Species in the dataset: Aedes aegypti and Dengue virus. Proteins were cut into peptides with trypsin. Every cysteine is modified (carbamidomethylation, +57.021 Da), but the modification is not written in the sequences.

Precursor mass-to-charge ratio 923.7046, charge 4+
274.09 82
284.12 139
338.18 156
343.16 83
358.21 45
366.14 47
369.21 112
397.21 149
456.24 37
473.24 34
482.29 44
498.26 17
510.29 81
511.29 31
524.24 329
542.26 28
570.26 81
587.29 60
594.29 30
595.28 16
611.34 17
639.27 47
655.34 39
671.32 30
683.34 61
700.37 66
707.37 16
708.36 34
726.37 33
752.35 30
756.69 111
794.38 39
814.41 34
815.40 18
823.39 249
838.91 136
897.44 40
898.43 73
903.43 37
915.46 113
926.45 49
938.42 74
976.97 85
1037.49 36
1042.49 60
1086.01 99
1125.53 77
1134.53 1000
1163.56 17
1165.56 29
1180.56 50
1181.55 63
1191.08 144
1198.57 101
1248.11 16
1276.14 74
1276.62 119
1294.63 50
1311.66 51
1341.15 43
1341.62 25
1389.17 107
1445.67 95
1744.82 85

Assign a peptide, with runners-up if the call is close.
MLLDNINTPEGIIPSMFEPEREKVDAIDGEYR
Match confidence: 0.99

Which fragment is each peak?
y2 +YR 338.18
y4 +GE 524.24
y5 +D 639.27
y6 +I 752.35
y7 +A 823.39
y8 +D 938.42
y9 +V 1037.49
y11 +EK 1294.63
y14 2+ +PER 838.91
y15 2+ +E 903.43
y16 2+ +F 976.97
y17 2+ +M 1042.49
y18 2+ +S 1086.01
y19 2+ +P 1134.53
y19 3+ 756.69
y20 2+ +I 1191.08
y20 3+ 794.38
y24 2+ 1389.17
y24 3+ 926.45
b3 +MLL 358.21
b4 +D 473.24
b5 +N 587.29
b6 +I 700.37
b7 +N 814.41
b8 +T 915.46
b11 +PEG 1198.57
b12 +I 1311.66
y11-H2O 1276.62
y19-H2O 2+ 1125.53
b5-NH3 570.26
b6-NH3 683.34
b8-H2O 897.44
b8-NH3 898.43
b11-H2O 1180.56
b11-NH3 1181.55
int PEG 284.12
int LDN 343.16
int PEGI 397.21
int LLDN 456.24
int PEGII 510.29

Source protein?
Genome polyprotein (A0A1S6Q9R3, Dengue virus), residues 1968 to 1999; it is shared, with other genes numbering 174.

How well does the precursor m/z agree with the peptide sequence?
Against the calculated m/z of 923.7050, the error is -0.4 ppm.

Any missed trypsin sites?
Uncut after R21 and K23; total 2.

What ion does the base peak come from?
The identity of the m/z 1134.53 peak is y19 2+: the last 19 residues (PSMFEPEREKVDAIDGEYR), charge 2+.